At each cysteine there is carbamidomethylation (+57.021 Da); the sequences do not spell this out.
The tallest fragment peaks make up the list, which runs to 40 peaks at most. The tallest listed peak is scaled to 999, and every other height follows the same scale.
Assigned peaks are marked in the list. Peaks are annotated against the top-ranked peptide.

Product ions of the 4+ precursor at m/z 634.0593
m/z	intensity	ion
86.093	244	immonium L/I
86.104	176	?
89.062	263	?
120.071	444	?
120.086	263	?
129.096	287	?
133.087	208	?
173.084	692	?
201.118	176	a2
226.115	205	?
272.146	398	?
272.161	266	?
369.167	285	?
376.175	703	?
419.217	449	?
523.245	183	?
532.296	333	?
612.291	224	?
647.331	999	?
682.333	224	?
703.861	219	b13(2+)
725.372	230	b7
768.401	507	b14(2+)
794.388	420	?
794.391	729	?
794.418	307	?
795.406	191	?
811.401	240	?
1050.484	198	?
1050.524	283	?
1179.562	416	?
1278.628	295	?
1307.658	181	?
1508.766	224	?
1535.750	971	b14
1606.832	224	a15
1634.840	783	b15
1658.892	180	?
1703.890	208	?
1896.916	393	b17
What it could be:
  IDKPAAEPDRVVDEVFDLFVAMG, probability 45%
  something unlisted, probability 55%
Measured neutral mass: 2532.208 Da

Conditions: Experimental condition: organism: Helicobacter pylori. Digestion was done with trypsin.